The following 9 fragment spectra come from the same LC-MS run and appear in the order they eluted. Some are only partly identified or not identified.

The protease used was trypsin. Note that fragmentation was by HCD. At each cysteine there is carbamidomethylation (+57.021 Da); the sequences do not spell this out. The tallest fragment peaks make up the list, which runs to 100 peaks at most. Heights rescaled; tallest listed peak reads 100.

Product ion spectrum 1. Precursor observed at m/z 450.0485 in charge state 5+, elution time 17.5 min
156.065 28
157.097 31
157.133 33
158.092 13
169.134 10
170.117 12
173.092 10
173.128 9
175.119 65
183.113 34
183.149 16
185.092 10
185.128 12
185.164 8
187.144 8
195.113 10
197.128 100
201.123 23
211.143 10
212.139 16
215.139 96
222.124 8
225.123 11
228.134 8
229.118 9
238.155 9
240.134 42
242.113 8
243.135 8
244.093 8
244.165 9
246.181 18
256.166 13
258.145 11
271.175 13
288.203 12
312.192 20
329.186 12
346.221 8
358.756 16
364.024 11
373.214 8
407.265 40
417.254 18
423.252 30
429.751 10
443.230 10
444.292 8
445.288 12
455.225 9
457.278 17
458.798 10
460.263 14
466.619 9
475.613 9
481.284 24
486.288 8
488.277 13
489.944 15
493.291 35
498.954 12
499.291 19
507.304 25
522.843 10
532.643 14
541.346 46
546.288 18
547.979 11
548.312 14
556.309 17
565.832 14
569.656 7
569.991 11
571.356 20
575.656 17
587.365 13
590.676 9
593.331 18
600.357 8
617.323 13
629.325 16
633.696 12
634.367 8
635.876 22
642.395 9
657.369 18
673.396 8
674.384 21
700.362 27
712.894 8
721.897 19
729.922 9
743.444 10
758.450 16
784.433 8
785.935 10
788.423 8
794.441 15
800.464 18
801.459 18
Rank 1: no reliable match
Measured neutral mass: 2245.206 Da

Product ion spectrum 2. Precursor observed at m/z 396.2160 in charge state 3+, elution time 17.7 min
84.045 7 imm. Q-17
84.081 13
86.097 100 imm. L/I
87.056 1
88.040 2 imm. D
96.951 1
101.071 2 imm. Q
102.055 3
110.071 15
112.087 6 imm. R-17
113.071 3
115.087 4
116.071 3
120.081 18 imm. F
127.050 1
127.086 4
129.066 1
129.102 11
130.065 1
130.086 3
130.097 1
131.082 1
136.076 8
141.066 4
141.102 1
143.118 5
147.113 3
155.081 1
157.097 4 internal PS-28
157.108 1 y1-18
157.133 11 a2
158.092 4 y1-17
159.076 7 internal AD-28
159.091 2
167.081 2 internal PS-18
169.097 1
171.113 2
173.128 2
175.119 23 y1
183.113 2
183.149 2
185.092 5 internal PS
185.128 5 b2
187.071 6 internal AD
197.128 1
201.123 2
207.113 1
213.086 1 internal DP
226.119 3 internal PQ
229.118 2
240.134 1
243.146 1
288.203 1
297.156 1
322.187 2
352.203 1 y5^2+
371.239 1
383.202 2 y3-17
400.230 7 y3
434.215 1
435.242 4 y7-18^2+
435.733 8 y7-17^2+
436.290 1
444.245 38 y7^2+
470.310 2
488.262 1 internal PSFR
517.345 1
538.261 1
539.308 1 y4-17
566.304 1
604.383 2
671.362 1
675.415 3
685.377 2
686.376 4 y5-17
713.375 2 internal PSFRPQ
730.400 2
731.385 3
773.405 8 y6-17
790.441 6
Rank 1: LADPSFRPQR
ID confidence: 90%
Other possibilities: none
Measured neutral mass: 1185.626 Da

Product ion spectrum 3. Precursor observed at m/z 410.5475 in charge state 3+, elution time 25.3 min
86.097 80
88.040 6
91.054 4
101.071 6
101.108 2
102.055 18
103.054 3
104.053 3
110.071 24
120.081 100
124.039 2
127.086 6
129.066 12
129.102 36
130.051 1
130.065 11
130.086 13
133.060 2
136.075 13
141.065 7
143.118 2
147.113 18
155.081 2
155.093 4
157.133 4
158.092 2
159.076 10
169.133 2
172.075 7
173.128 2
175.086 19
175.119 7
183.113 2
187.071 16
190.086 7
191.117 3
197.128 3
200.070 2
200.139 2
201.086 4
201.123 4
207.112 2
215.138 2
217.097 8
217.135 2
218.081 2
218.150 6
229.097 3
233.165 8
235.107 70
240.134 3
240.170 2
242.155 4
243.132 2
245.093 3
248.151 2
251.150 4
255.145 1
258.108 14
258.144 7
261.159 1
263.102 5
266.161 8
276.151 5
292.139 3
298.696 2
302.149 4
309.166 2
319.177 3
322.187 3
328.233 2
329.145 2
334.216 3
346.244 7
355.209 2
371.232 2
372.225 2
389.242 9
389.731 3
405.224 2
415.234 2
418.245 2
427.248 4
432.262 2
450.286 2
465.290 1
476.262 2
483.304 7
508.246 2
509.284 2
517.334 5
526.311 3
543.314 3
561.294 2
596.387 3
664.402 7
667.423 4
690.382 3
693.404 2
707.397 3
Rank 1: none found
Measured neutral mass: 1228.621 Da

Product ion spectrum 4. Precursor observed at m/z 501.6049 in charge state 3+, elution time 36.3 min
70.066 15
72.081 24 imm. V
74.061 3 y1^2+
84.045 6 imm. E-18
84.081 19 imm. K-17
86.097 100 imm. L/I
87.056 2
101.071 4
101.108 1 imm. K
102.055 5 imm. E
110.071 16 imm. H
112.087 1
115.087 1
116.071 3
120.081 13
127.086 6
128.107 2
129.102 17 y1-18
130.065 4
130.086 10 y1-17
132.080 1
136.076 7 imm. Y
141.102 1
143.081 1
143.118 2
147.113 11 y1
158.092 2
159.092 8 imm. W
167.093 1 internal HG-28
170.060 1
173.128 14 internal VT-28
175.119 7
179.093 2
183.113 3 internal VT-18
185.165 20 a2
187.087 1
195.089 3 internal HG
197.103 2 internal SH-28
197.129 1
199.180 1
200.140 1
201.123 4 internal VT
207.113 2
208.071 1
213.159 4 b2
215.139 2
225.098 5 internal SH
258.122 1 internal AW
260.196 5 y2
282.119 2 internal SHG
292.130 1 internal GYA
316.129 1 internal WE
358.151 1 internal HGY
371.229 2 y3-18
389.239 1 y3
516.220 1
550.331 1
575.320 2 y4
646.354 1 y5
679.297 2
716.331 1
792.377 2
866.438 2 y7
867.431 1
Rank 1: IVTVSHGYAWELK
ID confidence: 85%
Other possibilities: IVTVSHGYAWEIK (5%)
The I/L forms fit the peaks equally well.
Measured neutral mass: 1501.793 Da

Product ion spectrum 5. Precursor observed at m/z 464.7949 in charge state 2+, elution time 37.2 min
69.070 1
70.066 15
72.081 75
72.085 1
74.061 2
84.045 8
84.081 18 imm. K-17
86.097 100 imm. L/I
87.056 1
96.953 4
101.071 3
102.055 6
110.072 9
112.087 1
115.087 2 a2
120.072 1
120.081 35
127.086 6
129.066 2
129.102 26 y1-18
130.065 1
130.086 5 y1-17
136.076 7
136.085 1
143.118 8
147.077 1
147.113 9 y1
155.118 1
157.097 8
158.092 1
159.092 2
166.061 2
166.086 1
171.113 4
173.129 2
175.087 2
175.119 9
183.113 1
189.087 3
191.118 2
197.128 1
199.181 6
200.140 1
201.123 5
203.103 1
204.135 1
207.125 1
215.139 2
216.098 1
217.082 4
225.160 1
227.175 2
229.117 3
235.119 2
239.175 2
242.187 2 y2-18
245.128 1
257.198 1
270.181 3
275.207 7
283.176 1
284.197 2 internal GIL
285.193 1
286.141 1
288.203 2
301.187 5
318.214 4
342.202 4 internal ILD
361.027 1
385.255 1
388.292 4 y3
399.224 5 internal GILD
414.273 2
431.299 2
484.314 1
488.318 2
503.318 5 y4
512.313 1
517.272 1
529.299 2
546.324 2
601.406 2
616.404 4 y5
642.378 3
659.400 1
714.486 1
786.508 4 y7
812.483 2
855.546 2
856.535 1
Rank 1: AAGILDKLK
ID confidence: 75%
Other possibilities: none
Measured neutral mass: 927.575 Da

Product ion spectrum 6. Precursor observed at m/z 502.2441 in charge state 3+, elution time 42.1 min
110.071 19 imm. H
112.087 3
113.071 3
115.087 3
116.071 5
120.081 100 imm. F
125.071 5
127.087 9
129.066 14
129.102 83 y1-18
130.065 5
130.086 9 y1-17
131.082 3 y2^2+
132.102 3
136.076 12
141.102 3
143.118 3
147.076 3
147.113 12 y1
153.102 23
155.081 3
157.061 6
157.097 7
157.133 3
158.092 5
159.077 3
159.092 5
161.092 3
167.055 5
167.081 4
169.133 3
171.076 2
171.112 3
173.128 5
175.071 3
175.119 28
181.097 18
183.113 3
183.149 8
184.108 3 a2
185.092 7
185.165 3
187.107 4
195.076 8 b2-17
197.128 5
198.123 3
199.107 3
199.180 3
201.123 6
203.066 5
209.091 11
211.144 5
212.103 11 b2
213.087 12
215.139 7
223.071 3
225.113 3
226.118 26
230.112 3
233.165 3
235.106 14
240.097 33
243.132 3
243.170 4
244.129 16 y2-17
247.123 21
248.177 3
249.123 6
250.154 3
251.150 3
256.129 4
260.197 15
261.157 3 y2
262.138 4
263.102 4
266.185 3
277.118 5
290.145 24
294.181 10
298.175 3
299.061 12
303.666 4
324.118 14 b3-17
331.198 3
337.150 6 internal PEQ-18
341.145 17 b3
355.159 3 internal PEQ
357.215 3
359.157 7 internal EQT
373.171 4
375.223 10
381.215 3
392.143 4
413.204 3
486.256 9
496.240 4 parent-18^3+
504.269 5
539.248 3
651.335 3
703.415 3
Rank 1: NPEQTHFGSVFNK
ID confidence: 30%
Other possibilities: none
Measured neutral mass: 1503.710 Da

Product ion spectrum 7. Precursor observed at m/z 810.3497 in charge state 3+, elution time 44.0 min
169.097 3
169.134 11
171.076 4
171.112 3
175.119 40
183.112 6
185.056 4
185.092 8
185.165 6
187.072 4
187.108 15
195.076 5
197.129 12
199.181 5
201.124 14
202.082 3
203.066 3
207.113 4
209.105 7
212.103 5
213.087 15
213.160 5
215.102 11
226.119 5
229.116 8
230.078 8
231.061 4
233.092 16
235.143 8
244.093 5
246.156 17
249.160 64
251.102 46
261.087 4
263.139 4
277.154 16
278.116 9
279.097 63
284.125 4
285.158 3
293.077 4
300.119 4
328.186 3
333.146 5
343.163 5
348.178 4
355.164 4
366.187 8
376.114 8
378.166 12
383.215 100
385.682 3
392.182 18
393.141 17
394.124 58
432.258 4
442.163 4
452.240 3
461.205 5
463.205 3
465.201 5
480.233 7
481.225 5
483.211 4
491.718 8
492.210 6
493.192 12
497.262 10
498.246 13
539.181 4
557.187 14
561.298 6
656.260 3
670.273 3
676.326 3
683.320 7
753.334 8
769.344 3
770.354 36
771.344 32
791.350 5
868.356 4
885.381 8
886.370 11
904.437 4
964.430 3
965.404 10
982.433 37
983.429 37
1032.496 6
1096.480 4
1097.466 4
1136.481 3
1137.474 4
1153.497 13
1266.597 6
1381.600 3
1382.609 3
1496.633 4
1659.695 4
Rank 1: no reliable match
Measured neutral mass: 2428.027 Da

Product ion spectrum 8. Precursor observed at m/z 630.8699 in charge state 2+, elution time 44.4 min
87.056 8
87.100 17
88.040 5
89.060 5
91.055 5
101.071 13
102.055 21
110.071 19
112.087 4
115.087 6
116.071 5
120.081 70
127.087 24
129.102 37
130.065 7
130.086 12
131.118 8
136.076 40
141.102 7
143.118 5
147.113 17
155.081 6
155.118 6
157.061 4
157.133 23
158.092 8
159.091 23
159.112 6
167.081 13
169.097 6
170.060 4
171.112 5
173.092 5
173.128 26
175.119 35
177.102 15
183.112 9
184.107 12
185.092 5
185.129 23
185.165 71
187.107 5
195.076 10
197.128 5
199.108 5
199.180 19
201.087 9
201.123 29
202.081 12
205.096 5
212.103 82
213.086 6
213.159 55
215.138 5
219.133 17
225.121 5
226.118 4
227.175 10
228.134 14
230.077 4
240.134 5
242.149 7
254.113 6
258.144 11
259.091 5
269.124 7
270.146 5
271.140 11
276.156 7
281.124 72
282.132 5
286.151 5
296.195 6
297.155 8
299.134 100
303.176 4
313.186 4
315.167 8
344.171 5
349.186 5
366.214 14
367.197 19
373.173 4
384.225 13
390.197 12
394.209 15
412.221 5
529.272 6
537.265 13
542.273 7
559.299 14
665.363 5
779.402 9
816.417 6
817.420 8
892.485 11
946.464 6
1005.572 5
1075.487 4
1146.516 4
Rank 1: no confident match
Measured neutral mass: 1259.725 Da

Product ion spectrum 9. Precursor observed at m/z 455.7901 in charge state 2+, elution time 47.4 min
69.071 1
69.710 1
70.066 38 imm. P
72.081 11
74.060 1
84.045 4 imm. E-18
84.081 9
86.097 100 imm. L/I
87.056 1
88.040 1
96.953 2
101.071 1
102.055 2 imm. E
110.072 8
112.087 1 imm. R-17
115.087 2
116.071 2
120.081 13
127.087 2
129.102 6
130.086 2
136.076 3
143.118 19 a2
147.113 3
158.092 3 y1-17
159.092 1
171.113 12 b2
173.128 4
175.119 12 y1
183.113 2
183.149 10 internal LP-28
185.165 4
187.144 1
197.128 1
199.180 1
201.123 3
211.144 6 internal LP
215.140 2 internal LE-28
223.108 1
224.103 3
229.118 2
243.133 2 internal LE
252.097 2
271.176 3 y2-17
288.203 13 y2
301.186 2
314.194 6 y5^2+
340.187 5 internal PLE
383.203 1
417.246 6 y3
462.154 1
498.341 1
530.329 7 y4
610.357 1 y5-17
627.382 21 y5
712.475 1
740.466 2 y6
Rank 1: GLLPLEIR
ID confidence: 90%
Other possibilities: none
Measured neutral mass: 909.566 Da